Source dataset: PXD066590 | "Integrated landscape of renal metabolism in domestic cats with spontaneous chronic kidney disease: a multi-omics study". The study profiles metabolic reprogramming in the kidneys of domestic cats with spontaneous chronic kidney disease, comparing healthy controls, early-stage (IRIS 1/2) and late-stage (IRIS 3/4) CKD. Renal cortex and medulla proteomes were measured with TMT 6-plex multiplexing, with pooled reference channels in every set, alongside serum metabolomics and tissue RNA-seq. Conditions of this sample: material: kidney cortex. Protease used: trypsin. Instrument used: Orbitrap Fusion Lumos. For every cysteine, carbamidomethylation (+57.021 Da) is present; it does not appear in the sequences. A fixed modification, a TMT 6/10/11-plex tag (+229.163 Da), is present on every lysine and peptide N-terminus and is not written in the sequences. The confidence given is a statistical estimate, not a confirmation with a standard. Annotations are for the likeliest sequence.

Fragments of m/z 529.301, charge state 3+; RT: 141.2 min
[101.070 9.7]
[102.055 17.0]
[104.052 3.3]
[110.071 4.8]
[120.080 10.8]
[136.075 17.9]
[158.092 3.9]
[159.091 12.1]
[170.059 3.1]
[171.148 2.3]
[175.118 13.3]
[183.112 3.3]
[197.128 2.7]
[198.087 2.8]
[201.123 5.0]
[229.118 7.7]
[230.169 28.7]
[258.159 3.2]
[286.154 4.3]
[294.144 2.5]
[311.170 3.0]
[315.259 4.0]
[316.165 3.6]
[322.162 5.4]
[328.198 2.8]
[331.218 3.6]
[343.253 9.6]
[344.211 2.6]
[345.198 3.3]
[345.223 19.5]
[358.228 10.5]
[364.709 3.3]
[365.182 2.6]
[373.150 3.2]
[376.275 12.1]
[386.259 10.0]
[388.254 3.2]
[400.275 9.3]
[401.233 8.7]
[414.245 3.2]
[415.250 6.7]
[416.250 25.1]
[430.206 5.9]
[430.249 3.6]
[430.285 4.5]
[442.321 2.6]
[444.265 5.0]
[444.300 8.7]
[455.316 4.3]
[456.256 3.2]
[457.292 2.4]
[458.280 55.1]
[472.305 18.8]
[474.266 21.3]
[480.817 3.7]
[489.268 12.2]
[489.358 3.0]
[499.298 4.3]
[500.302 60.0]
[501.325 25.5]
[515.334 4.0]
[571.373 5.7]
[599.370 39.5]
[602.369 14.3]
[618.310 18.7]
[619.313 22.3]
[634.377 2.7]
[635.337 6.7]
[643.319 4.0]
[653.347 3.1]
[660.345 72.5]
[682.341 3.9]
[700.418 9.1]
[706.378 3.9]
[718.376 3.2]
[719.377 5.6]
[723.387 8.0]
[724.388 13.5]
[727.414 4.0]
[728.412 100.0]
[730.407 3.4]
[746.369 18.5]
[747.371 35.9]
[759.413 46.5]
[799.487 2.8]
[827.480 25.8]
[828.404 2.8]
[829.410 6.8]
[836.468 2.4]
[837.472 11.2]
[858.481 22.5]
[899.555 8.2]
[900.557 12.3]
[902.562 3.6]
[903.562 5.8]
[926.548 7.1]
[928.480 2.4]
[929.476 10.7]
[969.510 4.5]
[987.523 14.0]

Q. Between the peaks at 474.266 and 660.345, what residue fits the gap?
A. The gap amounts to 186.079; the matching residue is tryptophan (W) at residue mass 186.079.

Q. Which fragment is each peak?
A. 175.12 is y1, 345.22 is y3, 474.27 is y4, 660.35 is y5, 759.41 is y6, 858.48 is y7, 987.52 is y8, 344.21 is b2, 401.23 is b3, 500.30 is b4, 599.37 is b5, 728.41 is b6, 827.48 is b7, 926.55 is b8, 158.09 is y1-NH3, 328.20 is y3-NH3, 456.26 is y4-H2O, 643.32 is y5-NH3, 322.16 is y5-NH3++, 969.51 is y8-H2O, 472.31 is a4, 571.37 is a5, 700.42 is a6, 799.49 is a7, 201.12 is VE-CO internal, 229.12 is VE internal, 258.16 is VW-CO internal, 286.15 is VW internal, 373.15 is WEG internal, 102.06 is imm E, 159.09 is imm W, 230.17 is cleaved tag

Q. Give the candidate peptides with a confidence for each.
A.
* GGGVVEVVWEGLR 99%

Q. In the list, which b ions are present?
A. b2, b3, b4, b5, b6, b7 and b8.

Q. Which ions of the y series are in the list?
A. y1, y3, y4, y5, y6, y7 and y8.

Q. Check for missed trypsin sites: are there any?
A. No missed sites.